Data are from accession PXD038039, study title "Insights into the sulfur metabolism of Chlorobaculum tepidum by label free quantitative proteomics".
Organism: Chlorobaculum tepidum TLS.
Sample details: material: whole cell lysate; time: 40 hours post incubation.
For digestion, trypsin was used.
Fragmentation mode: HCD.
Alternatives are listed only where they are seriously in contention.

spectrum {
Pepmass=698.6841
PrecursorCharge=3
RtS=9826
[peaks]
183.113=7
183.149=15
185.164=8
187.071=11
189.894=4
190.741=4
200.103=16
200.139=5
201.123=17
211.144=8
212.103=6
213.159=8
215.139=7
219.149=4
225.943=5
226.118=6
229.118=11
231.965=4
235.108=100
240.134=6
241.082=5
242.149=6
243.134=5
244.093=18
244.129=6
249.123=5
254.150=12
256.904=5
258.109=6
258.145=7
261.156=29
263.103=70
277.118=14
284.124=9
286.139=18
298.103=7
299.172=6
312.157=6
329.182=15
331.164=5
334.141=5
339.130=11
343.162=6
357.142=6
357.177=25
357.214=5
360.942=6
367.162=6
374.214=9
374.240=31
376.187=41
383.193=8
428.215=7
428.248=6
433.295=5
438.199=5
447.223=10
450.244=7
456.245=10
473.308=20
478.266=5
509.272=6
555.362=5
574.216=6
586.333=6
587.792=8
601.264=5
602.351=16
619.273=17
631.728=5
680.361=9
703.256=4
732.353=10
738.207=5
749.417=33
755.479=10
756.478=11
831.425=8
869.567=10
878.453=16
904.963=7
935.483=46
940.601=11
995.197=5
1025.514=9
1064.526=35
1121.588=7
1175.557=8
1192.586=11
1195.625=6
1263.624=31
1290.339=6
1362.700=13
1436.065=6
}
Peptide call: DFLAGDIVAQEGEFEVLNK (secure, 99%)
Elemental formula: C94H144N22O32
Theoretical neutral mass: 2093.0317 Da
Intensity explained: 66%
Protein match: DNA-directed RNA polymerase subunit alpha (rpoA, Q8KAJ8)
Protein positions: 108-126
Protein's organism: Chlorobaculum tepidum
Observed mass: 2093.030 Da
Fragment ions: 261.156 y2+, 374.240 y3+, 473.308 y4+, 602.351 y5+, 749.417 y6+, 935.483 y8+, 1064.526 y9+, 1192.586 y10+, 1263.624 y11+, 1362.700 y12+, 263.103 b2+, 376.187 b3+, 447.223 b4+, 619.273 b6+, 732.353 b7+, 831.425 b8+, 244.129 y2-NH3+, 357.214 y3-NH3+, 1175.557 y10-NH3+, 587.792 y10-H2O++, 601.264 b6-H2O+, 235.108 a2+, 185.164 int. IV-CO, 187.071 int. EG, 200.103 int. AQ, 201.123 int. DI-CO, 213.159 int. IV, 229.118 int. DI, 242.149 int. LAG, 244.093 int. AGD, 249.123 int. EF-CO, 258.109 int. QE, 277.118 int. EF, 286.139 int. GDI, 299.172 int. VAQ, 334.141 int. GEF, 357.177 int. LAGD, 428.215 int. VAQE, 456.245 int. EVLN